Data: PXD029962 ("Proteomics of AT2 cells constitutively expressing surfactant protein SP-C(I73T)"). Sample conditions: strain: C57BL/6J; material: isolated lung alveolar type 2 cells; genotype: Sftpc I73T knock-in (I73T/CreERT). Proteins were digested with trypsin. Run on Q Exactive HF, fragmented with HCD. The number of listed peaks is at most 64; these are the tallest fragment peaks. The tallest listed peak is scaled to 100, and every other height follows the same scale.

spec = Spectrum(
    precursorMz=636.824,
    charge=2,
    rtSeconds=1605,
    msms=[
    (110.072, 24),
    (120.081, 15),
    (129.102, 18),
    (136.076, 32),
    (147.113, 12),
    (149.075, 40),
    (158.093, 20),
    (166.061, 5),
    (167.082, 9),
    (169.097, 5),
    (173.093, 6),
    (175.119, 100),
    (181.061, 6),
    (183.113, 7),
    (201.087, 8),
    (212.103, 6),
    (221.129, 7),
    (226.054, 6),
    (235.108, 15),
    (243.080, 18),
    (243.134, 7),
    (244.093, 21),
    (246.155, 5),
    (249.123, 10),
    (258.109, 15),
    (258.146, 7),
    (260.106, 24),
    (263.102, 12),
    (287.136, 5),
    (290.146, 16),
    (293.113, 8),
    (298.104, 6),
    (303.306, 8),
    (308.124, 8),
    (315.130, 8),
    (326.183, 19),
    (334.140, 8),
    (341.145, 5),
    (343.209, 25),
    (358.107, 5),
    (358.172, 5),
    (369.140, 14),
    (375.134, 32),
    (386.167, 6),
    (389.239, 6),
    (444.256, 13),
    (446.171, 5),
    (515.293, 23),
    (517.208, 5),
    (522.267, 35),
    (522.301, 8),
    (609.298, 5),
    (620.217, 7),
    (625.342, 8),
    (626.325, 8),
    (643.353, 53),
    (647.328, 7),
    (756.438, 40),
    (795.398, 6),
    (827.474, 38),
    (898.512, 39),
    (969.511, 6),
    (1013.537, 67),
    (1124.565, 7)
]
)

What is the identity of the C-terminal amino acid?
R = arginine.

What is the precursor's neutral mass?
A neutral mass of 1271.633 Da follows from (m/z − 1.00728) × 2.

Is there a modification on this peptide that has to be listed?
No modification to report.

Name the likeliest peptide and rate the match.
MQDAAIQATPAR (confidence 0.99)

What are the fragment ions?
y_1 (175.119), y_10 (1013.537), y_6 (643.353), y_7 (756.438), y_9 (898.512), y_8 (827.474), b_3 (375.134), y_3 (343.209), b_2 (260.106), y_5 (515.293), QD internal (244.093), y_1-NH3 (158.093), y_3-NH3 (326.183), b_2-NH3 (243.080), DAA internal (258.109), y_4 (444.256), y_6-H2O (625.342), y_6-NH3 (626.325), QDA internal (315.130), y_11-NH3 (1124.565), QDAA internal (386.167), AT internal (173.093), b_3-NH3 (358.107), b_4 (446.171), b_5 (517.208), PA internal (169.097), y_2 (246.155)

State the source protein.
Cordon-bleu protein-like 1 (Cobll1, Q3UMF0), residues 683 to 694.

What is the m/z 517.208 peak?
m/z 517.208 is labelled b_5, which refers to the first 5 residues (MQDAA), charge 1+.

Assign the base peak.
It is y_1 at m/z 175.119: the last residue (R), charge 1+.